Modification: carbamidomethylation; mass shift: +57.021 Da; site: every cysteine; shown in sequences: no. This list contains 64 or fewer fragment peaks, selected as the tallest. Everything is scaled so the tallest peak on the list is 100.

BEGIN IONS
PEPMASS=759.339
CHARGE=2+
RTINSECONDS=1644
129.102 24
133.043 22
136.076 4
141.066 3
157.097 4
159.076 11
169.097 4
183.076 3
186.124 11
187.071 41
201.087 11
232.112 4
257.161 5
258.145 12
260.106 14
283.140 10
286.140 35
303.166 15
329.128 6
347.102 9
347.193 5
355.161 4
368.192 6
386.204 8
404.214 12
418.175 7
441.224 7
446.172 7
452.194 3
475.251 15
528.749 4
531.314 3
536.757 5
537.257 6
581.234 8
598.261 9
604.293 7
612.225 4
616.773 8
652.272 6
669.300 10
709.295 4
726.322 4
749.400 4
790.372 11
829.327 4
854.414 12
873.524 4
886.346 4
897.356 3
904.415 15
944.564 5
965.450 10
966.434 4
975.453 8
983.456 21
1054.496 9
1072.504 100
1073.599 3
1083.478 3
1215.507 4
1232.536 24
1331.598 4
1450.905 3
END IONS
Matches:
* GEVCPANWEAGKEA (prob. 0.99)
Mods: only the fixed ones
Chemical formula: C64H96N18O23S
Matched intensity: 70%
Bonds covered: 10 of 13
Protein match: Thioredoxin peroxidase (Fjoh_2117, A5FI28)
Protein positions: 184-197
Organism: Flavobacterium johnsoniae
Neutral mass: 1516.663 Da
Specificity: one end was not made by the enzyme
Order not shown by the fragments: G1-E2, K12-A14
Annotated peaks:
mz,ion
347.193,y3
404.214,y4
475.251,y5
604.293,y6
790.372,y7
904.415,y8
975.453,y9
1072.504,y10
536.757,y10 2+
1232.536,y11
616.773,y11 2+
1331.598,y12
187.071,b2
286.140,b3
446.172,b4
201.087,y2-H2O
386.204,y4-H2O
1054.496,y10-H2O
1215.507,y11-NH3
897.356,b8-NH3
159.076,a2
258.145,a3
418.175,a4
169.097,internal PA
186.124,internal GK
232.112,internal VC-CO
257.161,internal AGK
260.106,internal VC
283.140,internal PAN
329.128,internal CPA
598.261,internal PANWE
669.300,internal PANWEA
133.043,imm(C(cam))
537.257,y10 2+ isotope

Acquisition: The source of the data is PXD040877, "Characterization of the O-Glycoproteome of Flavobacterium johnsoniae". Sample origin: Flavobacterium johnsoniae UW101. Conditions of this sample: strain: UW101; extract: SDS-PAGE gel bands, trypsin digest. Proteolysis was carried out with trypsin. Instrument for these spectra: Orbitrap Fusion Lumos.